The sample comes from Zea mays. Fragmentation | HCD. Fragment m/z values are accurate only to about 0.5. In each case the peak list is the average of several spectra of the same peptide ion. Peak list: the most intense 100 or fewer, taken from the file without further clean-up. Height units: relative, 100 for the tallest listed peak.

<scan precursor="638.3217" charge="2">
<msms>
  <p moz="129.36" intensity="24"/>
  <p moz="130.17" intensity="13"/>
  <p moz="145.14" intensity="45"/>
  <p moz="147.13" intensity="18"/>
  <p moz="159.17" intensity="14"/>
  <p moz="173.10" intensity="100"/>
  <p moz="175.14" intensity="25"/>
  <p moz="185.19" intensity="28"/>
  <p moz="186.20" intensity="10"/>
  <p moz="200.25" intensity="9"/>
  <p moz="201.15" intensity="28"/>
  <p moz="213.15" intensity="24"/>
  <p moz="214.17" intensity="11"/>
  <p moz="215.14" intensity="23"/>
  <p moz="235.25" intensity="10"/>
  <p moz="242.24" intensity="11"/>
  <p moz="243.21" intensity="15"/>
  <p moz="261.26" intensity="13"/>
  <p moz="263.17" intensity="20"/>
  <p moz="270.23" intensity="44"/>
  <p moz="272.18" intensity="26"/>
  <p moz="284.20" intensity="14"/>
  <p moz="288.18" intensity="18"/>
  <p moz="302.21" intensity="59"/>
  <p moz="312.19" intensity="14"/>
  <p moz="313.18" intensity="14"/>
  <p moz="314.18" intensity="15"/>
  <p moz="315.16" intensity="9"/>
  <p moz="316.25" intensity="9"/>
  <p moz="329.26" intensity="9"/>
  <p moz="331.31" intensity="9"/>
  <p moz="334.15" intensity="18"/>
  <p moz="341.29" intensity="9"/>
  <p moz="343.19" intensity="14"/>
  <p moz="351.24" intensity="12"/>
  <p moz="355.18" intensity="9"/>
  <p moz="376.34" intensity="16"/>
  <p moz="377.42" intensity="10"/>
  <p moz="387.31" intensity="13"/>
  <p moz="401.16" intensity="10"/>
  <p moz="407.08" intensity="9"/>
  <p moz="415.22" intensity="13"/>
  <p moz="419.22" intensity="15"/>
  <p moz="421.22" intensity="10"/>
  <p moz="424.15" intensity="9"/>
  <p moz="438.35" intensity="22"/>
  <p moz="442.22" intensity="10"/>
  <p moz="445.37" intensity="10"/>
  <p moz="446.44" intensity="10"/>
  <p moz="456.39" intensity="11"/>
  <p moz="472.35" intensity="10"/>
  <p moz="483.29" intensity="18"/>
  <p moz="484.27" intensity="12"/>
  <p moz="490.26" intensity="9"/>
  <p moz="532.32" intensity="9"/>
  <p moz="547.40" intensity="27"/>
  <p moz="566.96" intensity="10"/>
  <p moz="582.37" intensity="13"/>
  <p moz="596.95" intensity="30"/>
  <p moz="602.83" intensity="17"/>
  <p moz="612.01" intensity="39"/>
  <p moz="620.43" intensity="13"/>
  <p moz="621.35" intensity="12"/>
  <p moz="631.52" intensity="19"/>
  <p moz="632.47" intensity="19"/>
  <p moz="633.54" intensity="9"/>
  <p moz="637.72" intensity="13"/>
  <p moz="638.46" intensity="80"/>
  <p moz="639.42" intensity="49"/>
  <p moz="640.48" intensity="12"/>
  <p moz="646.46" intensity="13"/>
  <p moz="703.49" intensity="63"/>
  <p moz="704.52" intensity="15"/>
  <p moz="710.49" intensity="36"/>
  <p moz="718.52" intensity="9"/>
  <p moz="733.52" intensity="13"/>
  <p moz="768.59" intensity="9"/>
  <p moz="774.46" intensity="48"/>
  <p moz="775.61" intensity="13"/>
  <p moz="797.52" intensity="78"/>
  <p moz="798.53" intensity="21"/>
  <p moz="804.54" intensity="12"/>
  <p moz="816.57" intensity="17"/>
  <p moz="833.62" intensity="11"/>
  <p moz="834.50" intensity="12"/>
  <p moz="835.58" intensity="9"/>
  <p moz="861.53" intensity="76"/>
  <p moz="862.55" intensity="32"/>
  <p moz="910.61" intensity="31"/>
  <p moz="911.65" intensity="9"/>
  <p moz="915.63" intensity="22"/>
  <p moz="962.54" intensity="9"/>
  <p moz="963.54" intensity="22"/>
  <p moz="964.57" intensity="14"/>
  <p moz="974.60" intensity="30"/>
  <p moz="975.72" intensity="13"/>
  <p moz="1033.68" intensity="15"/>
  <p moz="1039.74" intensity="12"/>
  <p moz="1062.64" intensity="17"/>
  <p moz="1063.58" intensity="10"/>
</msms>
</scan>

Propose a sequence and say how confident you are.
{"TAELSAGVQM[+15.9949]PR": "99%"}

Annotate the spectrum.
145.14 is a(2), 173.10 is b(2), 175.14 is y(1), 272.18 is y(2), 284.20 is b(3)-H2O, 302.21 is b(3), 387.31 is a(4), 415.22 is b(4), 419.22 is y(3), 547.40 is y(4), 646.46 is y(5), 703.49 is y(6), 704.52 is y(6) M+1, 774.46 is y(7), 775.61 is y(7) M+1, 861.53 is y(8), 862.55 is y(8) M+1, 974.60 is y(9), 975.72 is y(9) M+1

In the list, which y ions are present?
y1, y2, y3, y4, y5, y6, y7, y8 and y9.